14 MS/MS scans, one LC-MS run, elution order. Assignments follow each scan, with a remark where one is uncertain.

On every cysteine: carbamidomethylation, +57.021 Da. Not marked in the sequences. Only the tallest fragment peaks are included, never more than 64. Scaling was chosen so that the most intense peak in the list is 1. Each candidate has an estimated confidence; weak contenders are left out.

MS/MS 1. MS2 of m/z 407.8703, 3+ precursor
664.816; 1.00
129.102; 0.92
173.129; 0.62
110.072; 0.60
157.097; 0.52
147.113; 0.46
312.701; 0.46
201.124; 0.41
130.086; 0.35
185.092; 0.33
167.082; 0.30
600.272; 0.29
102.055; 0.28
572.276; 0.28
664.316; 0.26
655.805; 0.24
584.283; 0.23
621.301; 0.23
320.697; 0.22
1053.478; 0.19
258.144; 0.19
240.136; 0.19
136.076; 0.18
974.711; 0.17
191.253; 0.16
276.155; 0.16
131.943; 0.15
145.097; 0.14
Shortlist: unidentified
Measured neutral mass: 1220.589 Da

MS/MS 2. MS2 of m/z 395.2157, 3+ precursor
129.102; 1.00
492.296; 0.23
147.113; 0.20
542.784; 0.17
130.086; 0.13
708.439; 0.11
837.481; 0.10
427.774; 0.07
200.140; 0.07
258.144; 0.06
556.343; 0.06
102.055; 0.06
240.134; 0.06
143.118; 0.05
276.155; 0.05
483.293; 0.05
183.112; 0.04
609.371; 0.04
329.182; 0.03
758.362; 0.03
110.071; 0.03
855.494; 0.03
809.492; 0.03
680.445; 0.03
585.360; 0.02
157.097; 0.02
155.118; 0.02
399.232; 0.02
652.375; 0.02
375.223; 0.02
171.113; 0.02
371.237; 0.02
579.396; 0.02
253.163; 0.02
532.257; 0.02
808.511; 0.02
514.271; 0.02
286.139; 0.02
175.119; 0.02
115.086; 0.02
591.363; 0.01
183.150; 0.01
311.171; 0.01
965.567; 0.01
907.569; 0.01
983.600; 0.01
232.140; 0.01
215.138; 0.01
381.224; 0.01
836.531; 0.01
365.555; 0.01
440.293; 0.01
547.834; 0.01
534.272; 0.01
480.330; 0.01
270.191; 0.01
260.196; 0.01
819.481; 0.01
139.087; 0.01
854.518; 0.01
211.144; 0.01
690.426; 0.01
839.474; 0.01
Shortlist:
#1 VGLRPEHYGR (80%)
#2 anything else (20%)
Measured neutral mass: 1182.625 Da
Fragment matches: 102.055 [immonium E], 110.071 [immonium H], 129.102 [a2], 139.087 [b2-H2O], 143.118 [internal GL-CO], 157.097 [b2], 171.113 [internal GL], 175.119 [y1], 232.140 [y2], 253.163 [b5-H2O++], 270.191 [internal LR], 514.271 [y8++], 532.257 [y4], 534.272 [y9-NH3++], 542.784 [y9++], 652.375 [b6], 758.362 [y6]
Further peaks fit a co-eluting peptide: AKEIRPIVEK/3 at m/z 394.91, with 147.113 [y1], 200.140 [b2], 276.155 [y2], 329.182 [b3], 375.223 [y3], 585.360 [y5], 907.569 [b8]

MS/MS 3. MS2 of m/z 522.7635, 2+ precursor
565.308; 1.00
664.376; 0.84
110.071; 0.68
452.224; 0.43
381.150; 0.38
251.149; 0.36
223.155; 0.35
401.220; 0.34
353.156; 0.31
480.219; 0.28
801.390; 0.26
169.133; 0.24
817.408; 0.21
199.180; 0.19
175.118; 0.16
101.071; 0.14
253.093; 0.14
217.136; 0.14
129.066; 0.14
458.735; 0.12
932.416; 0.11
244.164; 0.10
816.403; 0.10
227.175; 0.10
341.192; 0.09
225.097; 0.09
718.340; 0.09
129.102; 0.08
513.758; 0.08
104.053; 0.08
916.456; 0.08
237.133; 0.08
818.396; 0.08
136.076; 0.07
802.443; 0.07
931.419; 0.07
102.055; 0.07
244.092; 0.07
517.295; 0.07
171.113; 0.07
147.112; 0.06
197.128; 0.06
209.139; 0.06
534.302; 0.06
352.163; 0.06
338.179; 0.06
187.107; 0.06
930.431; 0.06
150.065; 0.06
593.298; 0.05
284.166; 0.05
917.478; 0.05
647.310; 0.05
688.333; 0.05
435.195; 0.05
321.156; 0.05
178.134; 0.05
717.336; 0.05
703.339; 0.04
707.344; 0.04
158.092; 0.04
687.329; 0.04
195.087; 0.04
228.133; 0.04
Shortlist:
#1 QSHVGTLM(ox)R (30%)
#2 YSDILNYR selected as M+1 (10%)
#3 anything else (60%)
The fragments do not clearly separate these candidates.
Measured neutral mass: 1043.512 Da
Fragment matches (top candidate): 101.071 [a1], 104.053 [immonium M], 110.071 [immonium H], 158.092 [y1-NH3], 175.118 [y1], 338.179 [y6-NH3++], 353.156 [b3], 435.195 [b4-NH3], 452.224 [b4], 458.735 [y8++], 513.758 [precursor-H2O++], 916.456 [y8]

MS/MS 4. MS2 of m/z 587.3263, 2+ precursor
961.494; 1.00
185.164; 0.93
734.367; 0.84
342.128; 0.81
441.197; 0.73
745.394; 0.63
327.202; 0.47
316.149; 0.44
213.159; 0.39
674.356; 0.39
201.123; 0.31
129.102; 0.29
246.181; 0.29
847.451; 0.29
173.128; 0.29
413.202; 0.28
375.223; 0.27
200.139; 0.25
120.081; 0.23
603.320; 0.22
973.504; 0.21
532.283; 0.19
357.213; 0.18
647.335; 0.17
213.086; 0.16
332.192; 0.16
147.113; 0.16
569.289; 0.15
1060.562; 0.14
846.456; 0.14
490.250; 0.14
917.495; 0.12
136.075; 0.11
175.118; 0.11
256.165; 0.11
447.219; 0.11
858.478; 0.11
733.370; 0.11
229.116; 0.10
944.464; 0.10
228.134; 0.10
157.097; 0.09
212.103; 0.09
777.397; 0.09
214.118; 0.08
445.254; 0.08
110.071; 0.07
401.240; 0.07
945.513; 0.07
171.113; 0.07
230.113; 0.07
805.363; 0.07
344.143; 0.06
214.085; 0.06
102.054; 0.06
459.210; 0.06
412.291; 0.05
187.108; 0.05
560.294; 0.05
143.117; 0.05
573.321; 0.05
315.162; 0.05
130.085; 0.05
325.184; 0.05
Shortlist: unknown
Measured neutral mass: 1172.638 Da
Some peaks fit a peptide that may have been co-isolated: GVVAIEENTIK/2 at m/z 586.83, with 147.113 [y1], 157.097 [b2], 256.165 [b3], 327.202 [b4], 733.370 [y6], 846.456 [y7], 917.495 [y8]

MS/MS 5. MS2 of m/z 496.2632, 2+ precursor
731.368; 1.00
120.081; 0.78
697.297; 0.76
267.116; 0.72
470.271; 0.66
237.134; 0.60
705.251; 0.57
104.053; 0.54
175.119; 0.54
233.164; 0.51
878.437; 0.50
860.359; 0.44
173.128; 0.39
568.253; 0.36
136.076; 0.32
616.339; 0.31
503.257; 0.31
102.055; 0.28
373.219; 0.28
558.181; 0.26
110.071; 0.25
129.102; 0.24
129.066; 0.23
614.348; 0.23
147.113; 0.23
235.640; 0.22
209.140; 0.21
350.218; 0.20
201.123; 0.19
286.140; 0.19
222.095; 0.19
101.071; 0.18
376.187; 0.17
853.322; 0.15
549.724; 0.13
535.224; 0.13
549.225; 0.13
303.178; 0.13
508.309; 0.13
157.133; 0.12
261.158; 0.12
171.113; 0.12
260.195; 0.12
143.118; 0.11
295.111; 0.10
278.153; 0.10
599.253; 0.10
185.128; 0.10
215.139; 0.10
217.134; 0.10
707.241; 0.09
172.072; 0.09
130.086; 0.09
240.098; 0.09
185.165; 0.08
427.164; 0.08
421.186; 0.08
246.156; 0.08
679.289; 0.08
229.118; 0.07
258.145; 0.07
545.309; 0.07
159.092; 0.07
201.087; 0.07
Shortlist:
#1 IFDLAEQR (95%)
Monoisotopic mass: 990.5134 Da | Matched intensity: 30% | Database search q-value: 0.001 | Measured neutral mass: 990.512 Da
Fragment matches: 101.071 [immonium Q], 102.055 [immonium E], 120.081 [immonium F], 175.119 [y1], 233.164 [a2], 261.158 [b2], 303.178 [y2], 376.187 [b3], 503.257 [y4], 616.339 [y5], 731.368 [y6], 878.437 [y7]
Further peaks fit a co-eluting peptide: MYEFMDR/2 at m/z 496.20, with 295.111 [b2], 421.186 [y3], 568.253 [y4], 697.297 [y5], 860.359 [y6]

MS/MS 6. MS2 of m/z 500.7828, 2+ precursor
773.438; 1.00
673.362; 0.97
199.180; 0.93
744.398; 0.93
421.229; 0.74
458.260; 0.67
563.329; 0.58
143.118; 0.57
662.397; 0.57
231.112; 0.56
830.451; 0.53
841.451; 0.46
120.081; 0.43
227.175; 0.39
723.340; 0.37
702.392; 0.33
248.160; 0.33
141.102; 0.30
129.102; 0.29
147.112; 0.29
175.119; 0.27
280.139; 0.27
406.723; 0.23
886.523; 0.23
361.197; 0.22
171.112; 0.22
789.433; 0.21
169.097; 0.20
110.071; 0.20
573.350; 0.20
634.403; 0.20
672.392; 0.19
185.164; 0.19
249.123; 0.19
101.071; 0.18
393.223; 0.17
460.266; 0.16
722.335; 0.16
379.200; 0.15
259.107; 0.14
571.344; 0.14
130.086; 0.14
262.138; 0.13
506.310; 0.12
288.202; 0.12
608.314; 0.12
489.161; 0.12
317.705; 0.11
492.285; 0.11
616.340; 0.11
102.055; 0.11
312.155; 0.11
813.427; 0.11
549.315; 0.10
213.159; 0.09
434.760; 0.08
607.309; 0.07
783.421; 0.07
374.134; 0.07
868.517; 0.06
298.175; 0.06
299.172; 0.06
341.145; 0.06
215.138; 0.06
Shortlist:
#1 AVQELVWR (90%)
Monoisotopic mass: 999.5502 Da | Matched intensity: 18% | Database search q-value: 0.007 | Measured neutral mass: 999.551 Da
Fragment matches: 101.071 [immonium Q], 102.055 [immonium E], 143.118 [a2], 171.112 [b2], 175.119 [y1], 299.172 [b3], 361.197 [y2], 406.723 [y6-H2O++], 460.266 [y3], 573.350 [y4], 702.392 [y5], 813.427 [y6-NH3], 830.451 [y6]
Further peaks fit a co-eluting peptide: AAHLLGVPAGDNVIR/3 at m/z 501.62, with 280.139 [b3], 288.202 [y2], 393.223 [b4], 506.310 [b5], 563.329 [b6], 616.340 [y5], 662.397 [b7], 673.362 [y6], 744.398 [y7], 841.451 [y8]

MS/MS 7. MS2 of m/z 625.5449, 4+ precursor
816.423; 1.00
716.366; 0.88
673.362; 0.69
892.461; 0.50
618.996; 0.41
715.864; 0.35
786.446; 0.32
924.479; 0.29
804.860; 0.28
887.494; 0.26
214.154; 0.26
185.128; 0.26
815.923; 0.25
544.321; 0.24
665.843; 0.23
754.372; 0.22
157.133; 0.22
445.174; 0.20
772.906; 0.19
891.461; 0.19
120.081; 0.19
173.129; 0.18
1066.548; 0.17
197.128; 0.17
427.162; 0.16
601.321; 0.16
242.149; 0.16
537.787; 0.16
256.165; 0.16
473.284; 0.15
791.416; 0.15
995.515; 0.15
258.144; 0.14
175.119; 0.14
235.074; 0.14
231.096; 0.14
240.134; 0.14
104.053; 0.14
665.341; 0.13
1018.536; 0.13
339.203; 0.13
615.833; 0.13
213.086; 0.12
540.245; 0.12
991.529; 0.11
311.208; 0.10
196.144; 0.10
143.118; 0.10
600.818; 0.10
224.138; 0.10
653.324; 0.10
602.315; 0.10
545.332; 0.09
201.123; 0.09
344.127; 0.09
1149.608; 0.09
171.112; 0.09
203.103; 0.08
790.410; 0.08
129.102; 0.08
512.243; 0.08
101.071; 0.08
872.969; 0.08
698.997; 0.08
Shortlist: no confident match
Measured neutral mass: 2498.150 Da
Some peaks fit a peptide that may have been co-isolated: ETMTIEAAINR/2 at m/z 624.82, with 175.119 [y1], 231.096 [b2], 473.284 [y4], 544.321 [y5], 673.362 [y6], 786.446 [y7], 887.494 [y8], 1018.536 [y9]

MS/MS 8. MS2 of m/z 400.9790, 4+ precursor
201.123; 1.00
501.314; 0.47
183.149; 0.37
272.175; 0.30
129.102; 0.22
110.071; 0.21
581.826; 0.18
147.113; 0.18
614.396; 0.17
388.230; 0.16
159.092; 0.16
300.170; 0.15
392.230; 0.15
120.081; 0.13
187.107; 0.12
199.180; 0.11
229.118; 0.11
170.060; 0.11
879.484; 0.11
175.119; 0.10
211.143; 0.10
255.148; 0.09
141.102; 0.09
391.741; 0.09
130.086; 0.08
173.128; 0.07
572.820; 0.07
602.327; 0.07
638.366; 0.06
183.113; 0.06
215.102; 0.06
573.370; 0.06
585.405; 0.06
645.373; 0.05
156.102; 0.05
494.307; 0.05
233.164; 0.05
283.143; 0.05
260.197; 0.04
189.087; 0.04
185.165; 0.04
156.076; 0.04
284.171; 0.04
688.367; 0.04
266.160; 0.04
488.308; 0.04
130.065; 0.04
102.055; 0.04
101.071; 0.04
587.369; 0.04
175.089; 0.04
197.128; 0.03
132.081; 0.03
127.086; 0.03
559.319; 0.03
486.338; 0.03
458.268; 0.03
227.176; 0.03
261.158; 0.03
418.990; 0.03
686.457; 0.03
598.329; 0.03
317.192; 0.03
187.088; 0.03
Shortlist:
#1 DLPIFLDRHPLHK (95%)
Monoisotopic mass: 1599.8885 Da | Matched intensity: 36% | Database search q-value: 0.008 | Measured neutral mass: 1599.887 Da
Fragment matches: 110.071 [immonium H], 120.081 [immonium F], 129.102 [y1-H2O], 130.086 [y1-NH3], 147.113 [y1], 201.123 [a2], 229.118 [b2], 266.160 [y2-H2O], 284.171 [y2], 458.268 [y11+++], 494.307 [y4], 572.820 [y9-H2O++], 581.826 [y9++], 638.366 [y10++]

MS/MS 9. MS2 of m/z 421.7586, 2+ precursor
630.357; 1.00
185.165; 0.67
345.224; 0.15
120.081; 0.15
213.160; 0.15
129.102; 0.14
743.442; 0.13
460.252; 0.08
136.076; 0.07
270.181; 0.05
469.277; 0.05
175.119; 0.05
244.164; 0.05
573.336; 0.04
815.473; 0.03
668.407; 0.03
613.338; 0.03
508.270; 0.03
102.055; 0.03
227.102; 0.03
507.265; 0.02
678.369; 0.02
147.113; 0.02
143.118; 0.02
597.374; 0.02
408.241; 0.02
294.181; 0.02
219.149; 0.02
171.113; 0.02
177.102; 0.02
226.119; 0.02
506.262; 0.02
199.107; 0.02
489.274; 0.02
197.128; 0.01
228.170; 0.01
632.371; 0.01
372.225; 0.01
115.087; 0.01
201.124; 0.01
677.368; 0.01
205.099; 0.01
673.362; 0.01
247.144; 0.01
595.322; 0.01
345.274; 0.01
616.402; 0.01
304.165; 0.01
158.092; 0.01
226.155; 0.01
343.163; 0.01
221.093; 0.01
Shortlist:
#1 VIGIDGLR (90%)
Monoisotopic mass: 841.5022 Da | Matched intensity: 70% | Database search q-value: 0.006 | Measured neutral mass: 841.503 Da
Fragment matches: 143.118 [internal IG-CO], 158.092 [y1-NH3], 171.113 [internal IG], 175.119 [y1], 185.165 [a2], 213.160 [b2], 270.181 [b3], 343.163 [internal GIDG], 345.224 [y3], 372.225 [y7++], 460.252 [y4], 573.336 [y5], 630.357 [y6], 743.442 [y7]
Further peaks fit a co-eluting peptide: VKLPEGFVFAKPQPK/4 at m/z 422.00, with 147.113 [y1], 228.170 [b2], 244.164 [y2], 469.277 [y4], 597.374 [y5], 668.407 [y6], 815.473 [y7]

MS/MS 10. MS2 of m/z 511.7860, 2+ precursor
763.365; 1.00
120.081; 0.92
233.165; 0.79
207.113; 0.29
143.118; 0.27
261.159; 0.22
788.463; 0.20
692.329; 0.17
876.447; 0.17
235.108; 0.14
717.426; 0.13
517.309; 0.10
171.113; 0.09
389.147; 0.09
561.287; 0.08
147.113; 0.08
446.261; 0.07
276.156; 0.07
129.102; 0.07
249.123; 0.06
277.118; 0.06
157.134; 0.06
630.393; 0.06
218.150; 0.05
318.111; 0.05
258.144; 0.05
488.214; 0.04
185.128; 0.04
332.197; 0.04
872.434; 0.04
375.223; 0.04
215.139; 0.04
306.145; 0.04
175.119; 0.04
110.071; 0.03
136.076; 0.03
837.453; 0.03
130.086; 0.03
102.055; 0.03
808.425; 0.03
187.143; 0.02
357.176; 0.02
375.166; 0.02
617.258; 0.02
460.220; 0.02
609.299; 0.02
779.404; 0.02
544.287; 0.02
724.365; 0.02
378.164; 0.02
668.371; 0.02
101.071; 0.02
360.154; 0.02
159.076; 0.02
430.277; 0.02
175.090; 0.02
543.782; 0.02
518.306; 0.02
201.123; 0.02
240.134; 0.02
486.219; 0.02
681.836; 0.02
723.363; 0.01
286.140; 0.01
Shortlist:
#1 SFASISAIAR (90%)
Monoisotopic mass: 1021.5556 Da | Matched intensity: 31% | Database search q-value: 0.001 | Measured neutral mass: 1021.557 Da
Fragment matches: 120.081 [immonium F], 175.119 [y1], 207.113 [a2], 235.108 [b2], 306.145 [b3], 375.166 [b4-H2O], 430.277 [y4], 517.309 [y5], 630.393 [y6], 717.426 [y7], 788.463 [y8]
Further peaks fit a co-eluting peptide: FLAMDAVEK/2 at m/z 512.26, with 147.113 [y1], 261.159 [b2], 276.156 [y2], 332.197 [b3], 375.223 [y3], 446.261 [y4], 561.287 [y5], 692.329 [y6], 763.365 [y7], 876.447 [y8]

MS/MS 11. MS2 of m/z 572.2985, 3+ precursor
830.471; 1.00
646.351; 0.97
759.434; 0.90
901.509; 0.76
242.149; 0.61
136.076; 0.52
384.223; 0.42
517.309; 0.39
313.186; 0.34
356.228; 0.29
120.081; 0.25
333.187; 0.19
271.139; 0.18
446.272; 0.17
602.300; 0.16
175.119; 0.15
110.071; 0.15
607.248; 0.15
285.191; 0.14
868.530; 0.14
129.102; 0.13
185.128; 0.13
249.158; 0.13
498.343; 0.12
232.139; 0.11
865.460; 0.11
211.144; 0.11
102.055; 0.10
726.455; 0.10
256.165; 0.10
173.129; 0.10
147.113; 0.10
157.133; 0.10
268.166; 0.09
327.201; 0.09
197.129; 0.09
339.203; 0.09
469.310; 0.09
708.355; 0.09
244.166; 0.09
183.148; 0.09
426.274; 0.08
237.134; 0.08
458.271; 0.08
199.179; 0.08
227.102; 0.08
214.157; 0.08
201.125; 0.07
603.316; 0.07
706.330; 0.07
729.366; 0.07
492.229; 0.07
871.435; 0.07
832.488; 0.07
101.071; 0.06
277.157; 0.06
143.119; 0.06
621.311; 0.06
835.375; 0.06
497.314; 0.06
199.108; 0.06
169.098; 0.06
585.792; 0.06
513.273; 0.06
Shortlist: no peptide assigned
Measured neutral mass: 1713.874 Da
Some peaks fit a peptide that may have been co-isolated: AGIAAIEAITGR/2 at m/z 571.83, with 175.119 [y1], 232.139 [y2], 242.149 [b3], 313.186 [b4], 333.187 [y3], 384.223 [b5], 446.272 [y4], 517.309 [y5], 646.351 [y6], 759.434 [y7], 830.471 [y8], 901.509 [y9]

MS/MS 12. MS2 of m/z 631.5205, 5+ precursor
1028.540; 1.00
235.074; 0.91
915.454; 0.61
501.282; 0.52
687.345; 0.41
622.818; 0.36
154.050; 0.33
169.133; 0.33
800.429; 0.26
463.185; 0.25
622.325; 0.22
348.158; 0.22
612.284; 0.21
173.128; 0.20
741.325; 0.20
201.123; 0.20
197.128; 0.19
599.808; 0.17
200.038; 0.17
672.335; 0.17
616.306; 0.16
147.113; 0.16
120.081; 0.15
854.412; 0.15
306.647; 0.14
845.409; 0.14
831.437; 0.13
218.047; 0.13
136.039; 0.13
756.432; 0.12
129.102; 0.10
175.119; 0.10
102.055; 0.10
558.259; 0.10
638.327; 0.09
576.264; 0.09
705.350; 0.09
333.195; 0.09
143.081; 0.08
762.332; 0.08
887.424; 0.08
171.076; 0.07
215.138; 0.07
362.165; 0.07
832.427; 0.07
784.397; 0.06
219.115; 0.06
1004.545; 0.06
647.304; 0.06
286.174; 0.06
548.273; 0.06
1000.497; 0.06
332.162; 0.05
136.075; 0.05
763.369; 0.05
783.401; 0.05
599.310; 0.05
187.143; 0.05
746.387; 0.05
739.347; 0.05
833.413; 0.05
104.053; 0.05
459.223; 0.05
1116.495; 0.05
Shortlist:
#1 LSPVFDVNPAPDRNPHLETSILEGGAHDR (90%)
Monoisotopic mass: 3152.5639 Da | Matched intensity: 15% | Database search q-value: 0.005 | Measured neutral mass: 3152.566 Da
Fragment matches: 102.055 [immonium E], 120.081 [immonium F], 173.128 [a2], 175.119 [y1], 201.123 [b2], 306.647 [y6++], 362.165 [y7-H2O++], 612.284 [y6], 705.350 [y19+++], 741.325 [y7], 854.412 [y8]
Further peaks fit a co-eluting peptide: SM(ox)LDLADPAWK/2 at m/z 631.81, with 147.113 [y1], 235.074 [b2], 333.195 [y2], 348.158 [b3], 463.185 [b4], 501.282 [y4], 616.306 [y5], 647.304 [b6], 687.345 [y6], 762.332 [b7], 800.429 [y7], 915.454 [y8], 1028.540 [y9], 1116.495 [b10]

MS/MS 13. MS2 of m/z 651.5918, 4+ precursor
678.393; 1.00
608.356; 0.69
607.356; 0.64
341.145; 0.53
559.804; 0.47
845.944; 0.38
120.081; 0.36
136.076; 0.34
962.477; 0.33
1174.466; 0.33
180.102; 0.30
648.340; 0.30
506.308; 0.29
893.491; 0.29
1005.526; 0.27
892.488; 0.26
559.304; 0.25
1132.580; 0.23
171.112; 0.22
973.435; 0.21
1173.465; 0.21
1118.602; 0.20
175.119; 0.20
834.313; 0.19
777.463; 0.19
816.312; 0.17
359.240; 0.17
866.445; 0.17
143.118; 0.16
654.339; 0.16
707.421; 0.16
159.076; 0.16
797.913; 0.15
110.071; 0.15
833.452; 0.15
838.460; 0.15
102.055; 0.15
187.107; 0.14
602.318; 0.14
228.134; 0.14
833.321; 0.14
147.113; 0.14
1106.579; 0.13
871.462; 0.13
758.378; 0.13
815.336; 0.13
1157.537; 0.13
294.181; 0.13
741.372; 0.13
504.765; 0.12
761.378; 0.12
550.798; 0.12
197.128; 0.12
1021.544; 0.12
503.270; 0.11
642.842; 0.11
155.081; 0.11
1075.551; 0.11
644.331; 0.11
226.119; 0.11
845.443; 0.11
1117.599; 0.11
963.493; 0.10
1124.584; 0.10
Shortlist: unidentified
Measured neutral mass: 2602.338 Da

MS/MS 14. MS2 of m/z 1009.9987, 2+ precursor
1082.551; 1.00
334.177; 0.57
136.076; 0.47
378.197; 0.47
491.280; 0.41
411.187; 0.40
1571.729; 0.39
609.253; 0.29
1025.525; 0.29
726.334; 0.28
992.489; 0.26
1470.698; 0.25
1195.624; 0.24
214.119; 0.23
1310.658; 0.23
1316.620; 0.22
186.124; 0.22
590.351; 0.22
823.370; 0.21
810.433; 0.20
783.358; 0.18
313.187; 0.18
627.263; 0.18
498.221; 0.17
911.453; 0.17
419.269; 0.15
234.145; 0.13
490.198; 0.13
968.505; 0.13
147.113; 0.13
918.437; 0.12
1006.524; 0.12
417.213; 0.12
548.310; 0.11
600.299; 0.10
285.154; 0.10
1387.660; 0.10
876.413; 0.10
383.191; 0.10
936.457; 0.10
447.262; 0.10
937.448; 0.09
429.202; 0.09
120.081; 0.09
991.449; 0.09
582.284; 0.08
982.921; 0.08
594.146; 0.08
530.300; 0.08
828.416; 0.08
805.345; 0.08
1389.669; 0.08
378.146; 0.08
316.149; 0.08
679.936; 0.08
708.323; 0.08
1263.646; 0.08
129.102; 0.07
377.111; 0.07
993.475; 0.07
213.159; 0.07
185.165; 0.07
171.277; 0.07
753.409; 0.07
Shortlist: no reliable match
Measured neutral mass: 2017.983 Da

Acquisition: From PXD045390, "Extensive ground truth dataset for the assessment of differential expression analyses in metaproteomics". Digestion was done with trypsin. Instrument: Orbitrap Exploris 480 (fragmentation by HCD).